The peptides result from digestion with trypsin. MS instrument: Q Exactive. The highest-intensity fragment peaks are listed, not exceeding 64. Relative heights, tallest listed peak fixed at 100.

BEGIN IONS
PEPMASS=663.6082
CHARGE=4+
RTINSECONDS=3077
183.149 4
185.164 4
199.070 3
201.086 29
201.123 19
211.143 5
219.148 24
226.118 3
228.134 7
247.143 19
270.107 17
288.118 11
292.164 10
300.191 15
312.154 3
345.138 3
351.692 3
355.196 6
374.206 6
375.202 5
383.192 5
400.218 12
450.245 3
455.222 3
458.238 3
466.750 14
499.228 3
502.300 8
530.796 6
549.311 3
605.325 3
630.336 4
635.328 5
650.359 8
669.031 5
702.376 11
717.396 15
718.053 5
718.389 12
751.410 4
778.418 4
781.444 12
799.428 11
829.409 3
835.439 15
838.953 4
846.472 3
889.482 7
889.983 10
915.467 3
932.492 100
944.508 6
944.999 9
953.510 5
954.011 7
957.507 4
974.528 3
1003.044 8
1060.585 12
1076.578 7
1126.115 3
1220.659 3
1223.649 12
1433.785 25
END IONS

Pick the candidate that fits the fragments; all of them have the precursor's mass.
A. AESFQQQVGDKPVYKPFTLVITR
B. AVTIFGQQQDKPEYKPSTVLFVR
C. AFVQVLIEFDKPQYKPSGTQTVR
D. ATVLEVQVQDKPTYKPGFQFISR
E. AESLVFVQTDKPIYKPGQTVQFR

Answer: E

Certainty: 99%
Annotated peaks: {"int(PI-28)": 183.149, "b2": 201.086, "int(SL)": 201.123, "int(PI)": 211.143, "int(VF-28)": 219.148, "int(VQ)": 228.134, "int(VF)": 247.143, "b3-18": 270.107, "b3": 288.118, "int(YK)": 292.164, "int(SLV)": 300.191, "int(QTD)": 345.138, "int(PIY)": 374.206, "int(FVQ)": 375.202, "b4-18": 383.192, "y3": 450.245, "y8-17^2+": 458.238, "y8^2+": 466.750, "int(KPIY)": 502.300, "y9^2+": 530.796, "y4": 549.311, "y5": 650.359, "y17^3+": 669.031, "y12^2+": 717.396, "y18^3+": 718.053, "y6": 778.418, "y13^2+": 781.444, "y7": 835.439, "y14^2+": 838.953, "y15^2+": 889.482, "y15^2+ M+1": 889.983, "y8-17": 915.467, "y8": 932.492, "y16-18^2+": 944.508, "y16-17^2+": 944.999, "y16^2+": 953.510, "y16^2+ M+1": 954.011, "b9-18": 957.507, "y17^2+": 1003.044, "y9": 1060.585, "y18^2+": 1076.578, "y19^2+": 1126.115, "y10": 1223.649, "y12": 1433.785}